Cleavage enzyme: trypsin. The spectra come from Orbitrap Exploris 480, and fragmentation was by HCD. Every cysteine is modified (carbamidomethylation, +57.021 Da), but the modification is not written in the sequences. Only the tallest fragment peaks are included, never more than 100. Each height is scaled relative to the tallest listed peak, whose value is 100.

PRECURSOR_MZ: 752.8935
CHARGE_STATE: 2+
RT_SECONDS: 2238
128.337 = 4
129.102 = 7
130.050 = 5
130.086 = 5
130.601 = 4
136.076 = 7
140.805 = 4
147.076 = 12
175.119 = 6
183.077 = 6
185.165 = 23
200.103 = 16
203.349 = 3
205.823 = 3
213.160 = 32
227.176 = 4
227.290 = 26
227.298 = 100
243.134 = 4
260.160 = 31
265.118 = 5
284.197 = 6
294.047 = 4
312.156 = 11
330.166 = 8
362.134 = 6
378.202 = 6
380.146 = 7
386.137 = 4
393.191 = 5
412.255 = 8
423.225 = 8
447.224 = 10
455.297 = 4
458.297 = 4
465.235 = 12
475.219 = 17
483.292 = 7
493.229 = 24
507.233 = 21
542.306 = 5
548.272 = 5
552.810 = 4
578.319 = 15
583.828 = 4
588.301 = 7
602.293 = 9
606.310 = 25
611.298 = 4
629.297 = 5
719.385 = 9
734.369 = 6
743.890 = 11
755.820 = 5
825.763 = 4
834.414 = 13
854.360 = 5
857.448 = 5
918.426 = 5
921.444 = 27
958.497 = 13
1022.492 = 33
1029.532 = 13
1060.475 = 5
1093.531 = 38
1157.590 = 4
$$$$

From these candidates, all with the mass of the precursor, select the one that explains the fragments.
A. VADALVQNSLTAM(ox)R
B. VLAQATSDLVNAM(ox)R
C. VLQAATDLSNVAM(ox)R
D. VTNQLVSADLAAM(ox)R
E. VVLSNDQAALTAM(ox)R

B, which is VLAQATSDLVNAM(ox)R. For the b and y ions, the match counts are 2 for A, 13 for B, 9 for C, 2 for D and 2 for E.

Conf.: almost certain, 99%
Annotation: 175.119 (y1), 185.165 (a2), 213.160 (b2), 284.197 (b3), 393.191 (y3), 412.255 (b4), 455.297 (a5), 483.292 (b5), 507.233 (y4), 542.306 (y5-CH4SO), 602.293 (y11-H2O 2+), 611.298 (y11 2+), 719.385 (y6), 743.890 (precursor-H2O 2+), 834.414 (y7), 857.448 (y8-CH4SO), 921.444 (y8), 958.497 (y9-CH4SO), 1022.492 (y9), 1029.532 (y10-CH4SO), 1093.531 (y10), 1157.590 (y11-CH4SO)